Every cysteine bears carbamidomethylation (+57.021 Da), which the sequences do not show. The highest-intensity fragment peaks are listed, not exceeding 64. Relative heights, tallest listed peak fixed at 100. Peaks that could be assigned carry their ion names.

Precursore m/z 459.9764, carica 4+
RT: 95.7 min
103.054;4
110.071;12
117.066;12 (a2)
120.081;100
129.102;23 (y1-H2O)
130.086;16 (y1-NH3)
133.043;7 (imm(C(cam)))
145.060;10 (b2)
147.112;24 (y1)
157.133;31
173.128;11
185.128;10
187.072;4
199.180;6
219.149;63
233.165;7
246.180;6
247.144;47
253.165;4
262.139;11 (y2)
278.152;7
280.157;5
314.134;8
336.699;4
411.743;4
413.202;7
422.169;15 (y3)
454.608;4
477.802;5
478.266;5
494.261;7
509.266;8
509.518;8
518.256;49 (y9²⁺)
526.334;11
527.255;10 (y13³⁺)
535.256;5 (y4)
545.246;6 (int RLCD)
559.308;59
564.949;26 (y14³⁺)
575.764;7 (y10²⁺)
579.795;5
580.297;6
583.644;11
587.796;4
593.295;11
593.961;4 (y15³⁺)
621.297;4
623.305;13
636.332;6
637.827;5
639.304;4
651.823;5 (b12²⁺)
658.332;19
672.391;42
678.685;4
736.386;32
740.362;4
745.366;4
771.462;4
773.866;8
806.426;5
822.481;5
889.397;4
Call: GSLRLCDMRAAALCDK
Confidence: firm, 99%
Mods: only the fixed ones
Formula: C73H129N25O24S3
Monoisotopic mass: 1835.8804 Da
Precursor mass error: -2.1 ppm
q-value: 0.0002
From protein: Serine/threonine-protein phosphatase 2A 55 kDa regulatory subunit B gamma isoform (PPP2R2C, Q9Y2T4)
Residues: 245-260
Order taken from the database: R4-C6, M8-A12

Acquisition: Organism of origin: Homo sapiens. The sample: material: brain; extract: sarkosyl-insoluble fraction; method: label-free LC-MS/MS, Q Exactive Plus. Protease for the digest: trypsin. The peptide ions were fragmented by HCD.